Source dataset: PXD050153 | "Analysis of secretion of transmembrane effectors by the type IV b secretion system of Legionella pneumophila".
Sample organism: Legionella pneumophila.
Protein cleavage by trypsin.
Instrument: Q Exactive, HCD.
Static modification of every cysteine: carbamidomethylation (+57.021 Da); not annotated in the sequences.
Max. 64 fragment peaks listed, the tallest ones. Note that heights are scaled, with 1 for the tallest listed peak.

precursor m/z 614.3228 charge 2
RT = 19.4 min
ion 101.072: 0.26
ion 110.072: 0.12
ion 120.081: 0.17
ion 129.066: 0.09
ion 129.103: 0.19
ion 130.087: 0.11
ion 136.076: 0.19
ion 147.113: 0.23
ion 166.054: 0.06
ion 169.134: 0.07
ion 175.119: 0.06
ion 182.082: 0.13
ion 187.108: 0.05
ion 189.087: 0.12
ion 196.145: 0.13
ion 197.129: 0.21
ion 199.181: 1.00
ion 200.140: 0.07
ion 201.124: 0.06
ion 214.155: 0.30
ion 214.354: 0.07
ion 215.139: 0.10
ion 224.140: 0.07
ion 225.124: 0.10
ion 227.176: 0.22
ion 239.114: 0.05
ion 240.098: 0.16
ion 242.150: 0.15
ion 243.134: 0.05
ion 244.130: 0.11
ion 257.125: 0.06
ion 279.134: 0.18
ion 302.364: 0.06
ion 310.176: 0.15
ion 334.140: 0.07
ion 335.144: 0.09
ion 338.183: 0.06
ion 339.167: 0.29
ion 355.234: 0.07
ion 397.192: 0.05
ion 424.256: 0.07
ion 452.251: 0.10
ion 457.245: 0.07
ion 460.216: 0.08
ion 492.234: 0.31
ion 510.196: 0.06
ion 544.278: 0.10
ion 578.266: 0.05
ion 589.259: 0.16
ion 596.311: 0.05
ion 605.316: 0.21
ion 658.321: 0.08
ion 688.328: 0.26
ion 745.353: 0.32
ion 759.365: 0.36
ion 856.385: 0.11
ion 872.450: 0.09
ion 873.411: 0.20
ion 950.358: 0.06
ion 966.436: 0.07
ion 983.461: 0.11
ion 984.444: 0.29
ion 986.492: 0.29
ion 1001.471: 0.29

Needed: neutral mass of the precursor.
Applying (m/z − 1.00728) × 2 yields 1226.631 Da.

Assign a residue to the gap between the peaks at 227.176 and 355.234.
Peak-to-peak difference 128.058; matches glutamine (Q), residue mass 128.059.

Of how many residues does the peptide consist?
The peptide has 10 residues.

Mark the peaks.
y1 = 147.113; y2 = 310.176; y3 = 457.245; y4 = 544.278; y5 = 658.321; y6 = 745.353; y7 = 873.411; y8 = 1001.471; b2 = 227.176; b3 = 355.234; y1-H2O = 129.103; y1-NH3 = 130.087; y7-NH3 = 856.385; y8-H2O = 983.461; y8-NH3 = 984.444; y8-H2O(2+) = 492.234; a2 = 199.181; p-H2O(2+) = 605.316; IQ-CO internal = 214.155; IQ internal = 242.150; QQ internal = 257.125; Imm-Q = 101.072; Imm-F = 120.081; Imm-Y = 136.076

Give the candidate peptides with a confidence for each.
LIQQSNSFYK
Reliability: very strong, 99%
Other contenders: none in contention

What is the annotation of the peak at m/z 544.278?
The identity of the m/z 544.278 peak is y4: the last 4 residues (SFYK), charge 1+.

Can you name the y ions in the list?
y1, y2, y3, y4, y5, y6, y7 and y8.

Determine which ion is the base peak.
Ion a2 is the peak at m/z 199.181: the first 2 residues (LI), charge 1+, minus CO.

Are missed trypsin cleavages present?
No.